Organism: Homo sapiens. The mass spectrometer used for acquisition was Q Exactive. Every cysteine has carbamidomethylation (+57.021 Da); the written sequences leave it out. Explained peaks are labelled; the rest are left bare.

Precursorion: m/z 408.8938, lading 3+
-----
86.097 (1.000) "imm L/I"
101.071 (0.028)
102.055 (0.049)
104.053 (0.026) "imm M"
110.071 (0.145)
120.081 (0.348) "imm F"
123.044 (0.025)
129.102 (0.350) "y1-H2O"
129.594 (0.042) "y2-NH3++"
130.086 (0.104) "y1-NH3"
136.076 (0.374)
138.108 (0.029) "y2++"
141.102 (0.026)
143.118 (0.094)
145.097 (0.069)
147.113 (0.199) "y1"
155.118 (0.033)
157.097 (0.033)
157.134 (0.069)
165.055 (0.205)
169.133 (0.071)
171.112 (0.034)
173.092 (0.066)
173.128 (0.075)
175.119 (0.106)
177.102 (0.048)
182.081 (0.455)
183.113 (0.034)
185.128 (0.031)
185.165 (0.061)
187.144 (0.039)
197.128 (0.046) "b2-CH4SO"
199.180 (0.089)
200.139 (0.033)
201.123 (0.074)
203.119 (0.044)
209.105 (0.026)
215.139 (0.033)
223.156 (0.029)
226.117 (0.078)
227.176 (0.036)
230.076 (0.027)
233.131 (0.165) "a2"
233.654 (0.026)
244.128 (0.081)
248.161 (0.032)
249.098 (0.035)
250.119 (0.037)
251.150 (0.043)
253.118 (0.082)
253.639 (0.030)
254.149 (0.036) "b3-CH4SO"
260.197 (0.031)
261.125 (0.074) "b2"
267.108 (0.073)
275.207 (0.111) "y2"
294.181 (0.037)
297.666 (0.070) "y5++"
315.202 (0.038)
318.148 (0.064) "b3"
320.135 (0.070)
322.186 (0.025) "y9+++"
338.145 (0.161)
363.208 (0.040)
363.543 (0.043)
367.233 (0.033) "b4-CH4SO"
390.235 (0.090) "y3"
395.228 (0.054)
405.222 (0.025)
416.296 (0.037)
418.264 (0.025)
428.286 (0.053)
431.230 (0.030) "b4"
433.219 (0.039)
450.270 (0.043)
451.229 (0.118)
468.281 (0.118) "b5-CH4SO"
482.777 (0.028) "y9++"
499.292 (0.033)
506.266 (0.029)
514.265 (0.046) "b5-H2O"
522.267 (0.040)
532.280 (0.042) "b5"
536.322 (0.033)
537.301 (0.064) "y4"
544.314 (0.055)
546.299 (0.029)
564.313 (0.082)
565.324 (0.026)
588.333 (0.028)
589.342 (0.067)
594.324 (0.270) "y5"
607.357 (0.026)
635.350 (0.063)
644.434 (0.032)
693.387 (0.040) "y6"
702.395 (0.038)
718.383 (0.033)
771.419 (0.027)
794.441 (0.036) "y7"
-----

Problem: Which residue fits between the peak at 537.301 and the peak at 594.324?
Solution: The gap is 57.023, which matches glycine (G), residue mass 57.021.

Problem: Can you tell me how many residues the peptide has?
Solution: The peptide is 11 residues long.

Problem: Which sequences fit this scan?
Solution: M(+15.99)IGLTVGFDKK
Confidence: 99%